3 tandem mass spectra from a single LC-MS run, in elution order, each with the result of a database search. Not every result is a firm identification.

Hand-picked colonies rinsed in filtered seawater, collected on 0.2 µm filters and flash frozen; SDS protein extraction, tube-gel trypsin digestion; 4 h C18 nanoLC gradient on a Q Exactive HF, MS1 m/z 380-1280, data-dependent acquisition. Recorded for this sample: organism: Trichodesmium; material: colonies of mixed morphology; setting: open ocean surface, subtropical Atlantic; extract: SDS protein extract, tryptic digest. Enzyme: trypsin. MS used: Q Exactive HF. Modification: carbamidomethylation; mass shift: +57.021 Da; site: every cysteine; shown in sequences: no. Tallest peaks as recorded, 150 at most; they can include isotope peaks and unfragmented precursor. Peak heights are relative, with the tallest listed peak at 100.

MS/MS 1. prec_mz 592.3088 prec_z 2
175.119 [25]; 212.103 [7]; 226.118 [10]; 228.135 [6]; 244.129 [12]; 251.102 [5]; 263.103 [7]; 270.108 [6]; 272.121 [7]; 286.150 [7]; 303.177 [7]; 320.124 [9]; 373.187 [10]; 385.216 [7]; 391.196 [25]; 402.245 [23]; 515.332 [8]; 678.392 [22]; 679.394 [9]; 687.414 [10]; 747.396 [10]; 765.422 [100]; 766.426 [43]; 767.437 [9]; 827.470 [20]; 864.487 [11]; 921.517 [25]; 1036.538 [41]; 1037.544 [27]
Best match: FN[Deamidated]GVSYIVQR (almost certain, 99%)
Precursor mass error: -0.2 ppm; Intensity explained: 81%; Backbone bonds with an ion: 9 of 9; Residues whose order the peaks leave open: none
Peak annotations: 175.12 y1, 303.18 y2, 402.25 y3, 515.33 y4, 678.39 y5, 765.42 y6, 864.49 y7, 921.52 y8, 1036.54 y9, 263.10 b2, 320.12 b3, 286.15 y2-17, 385.22 y3-17, 226.12 internal GVS-18, 228.14 internal VQ, 244.13 internal GVS, 251.10 internal SY, 272.12 internal N[Deamidated]GV, 679.39 y5 13C, 766.43 y6 13C, 1037.54 y9 13C

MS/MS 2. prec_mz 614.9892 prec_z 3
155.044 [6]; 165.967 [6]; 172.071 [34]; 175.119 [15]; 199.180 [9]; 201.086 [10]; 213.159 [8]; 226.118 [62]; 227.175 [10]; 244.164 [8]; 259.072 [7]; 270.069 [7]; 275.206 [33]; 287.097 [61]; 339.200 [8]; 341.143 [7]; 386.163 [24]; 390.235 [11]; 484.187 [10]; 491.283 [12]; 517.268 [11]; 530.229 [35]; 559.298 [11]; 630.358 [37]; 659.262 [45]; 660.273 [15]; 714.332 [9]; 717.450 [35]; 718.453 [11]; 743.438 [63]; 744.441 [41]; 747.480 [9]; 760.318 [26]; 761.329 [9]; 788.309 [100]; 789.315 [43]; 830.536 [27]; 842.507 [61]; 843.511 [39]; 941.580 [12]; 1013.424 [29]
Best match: M[Oxidation]E[Dehydrated]ASLEEPQILITDKK (less likely, 35%); or M[Oxidation]EASLE[Dehydrated]EPQILITDKK (less likely, 25%); or M[Oxidation]EASLEE[Dehydrated]PQILITDKK (less likely, 20%); or M[Oxidation]EAS[Dehydrated]LEEPQILITDKK (less likely, 10%)
The site of the modification is ambiguous.
Peak annotations, taking the likeliest candidate: 275.21 y2, 390.24 y3, 491.28 y4, 717.45 y6, 830.54 y7, 259.07 b2, 530.23 b5, 659.26 b6, 788.31 b7, 1013.42 b9, 941.58 y8-17, 760.32 a7, 199.18 internal IL-28, 226.12 internal PQ, 227.18 internal IL, 339.20 internal PQI, 718.45 y6 13C, 789.32 b7 13C

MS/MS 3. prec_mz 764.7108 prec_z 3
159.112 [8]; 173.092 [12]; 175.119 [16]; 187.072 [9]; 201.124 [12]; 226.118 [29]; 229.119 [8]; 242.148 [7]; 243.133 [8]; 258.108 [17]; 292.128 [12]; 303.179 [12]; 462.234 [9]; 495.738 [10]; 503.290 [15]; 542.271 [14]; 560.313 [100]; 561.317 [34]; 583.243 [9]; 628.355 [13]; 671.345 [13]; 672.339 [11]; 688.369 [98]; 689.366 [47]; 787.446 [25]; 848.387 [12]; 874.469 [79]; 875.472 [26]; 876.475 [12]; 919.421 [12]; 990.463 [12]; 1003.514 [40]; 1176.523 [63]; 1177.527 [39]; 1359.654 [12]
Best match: ADAAGRFPSTSDLESVQGSIQR (almost certain, 99%)
Precursor mass error: -1.6 ppm; Intensity explained: 81%; Backbone bonds with an ion: 12 of 21; Residues whose order the peaks leave open: A1-D2, A4-R6, F7-D12, S19-I20
Peak annotations: 175.12 y1, 303.18 y2, 503.29 y4, 560.31 y5, 688.37 y6, 787.45 y7, 874.47 y8, 1003.51 y9, 187.07 b2, 258.11 b3, 542.27 b6, 1176.52 b12, 671.35 y6-17, 201.12 internal SI, 229.12 internal DL, 242.15 internal IQ, 243.13 internal LE, 561.32 y5 13C, 689.37 y6 13C, 875.47 y8 13C, 876.48 y8 13C2, 1177.53 b12 13C